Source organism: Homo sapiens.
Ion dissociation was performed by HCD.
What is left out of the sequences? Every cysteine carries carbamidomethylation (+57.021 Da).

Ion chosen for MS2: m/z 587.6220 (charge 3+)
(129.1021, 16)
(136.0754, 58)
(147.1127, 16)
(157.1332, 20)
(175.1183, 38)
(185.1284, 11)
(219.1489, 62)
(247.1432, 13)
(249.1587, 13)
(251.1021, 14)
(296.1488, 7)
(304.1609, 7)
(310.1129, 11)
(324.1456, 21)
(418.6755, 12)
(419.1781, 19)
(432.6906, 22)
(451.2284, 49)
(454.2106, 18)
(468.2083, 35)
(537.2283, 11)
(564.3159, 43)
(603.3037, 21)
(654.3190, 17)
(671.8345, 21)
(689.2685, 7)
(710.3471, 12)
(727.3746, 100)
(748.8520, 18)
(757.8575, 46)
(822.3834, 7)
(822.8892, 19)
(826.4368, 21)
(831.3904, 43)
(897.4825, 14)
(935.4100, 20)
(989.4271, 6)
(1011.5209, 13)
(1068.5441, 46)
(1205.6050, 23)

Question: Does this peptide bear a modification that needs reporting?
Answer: No, none to report.

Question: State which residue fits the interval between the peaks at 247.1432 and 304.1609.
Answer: The match is glycine (G): gap 57.0177, residue mass 57.0215.

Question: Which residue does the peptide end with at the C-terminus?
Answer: Arginine, i.e. R.

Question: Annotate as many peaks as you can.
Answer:
727.37: y5
219.15: a2
136.08: imm(Y)
451.23: y3
757.86: y13²⁺
1068.54: y9
831.39: y14²⁺
564.32: y4
175.12: y1
468.21: b9²⁺
1205.61: y10
432.69: b8²⁺
671.83: y11²⁺
826.44: y6
603.30: y10²⁺
935.41: b9
748.85: y13-H2O²⁺
897.48: y7
247.14: b2
1011.52: y8
710.35: y5-NH3
310.11: internal GDH
822.38: y14-H2O²⁺
304.16: b3

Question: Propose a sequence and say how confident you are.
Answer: VFGDHHGNAVYLFER (0.99)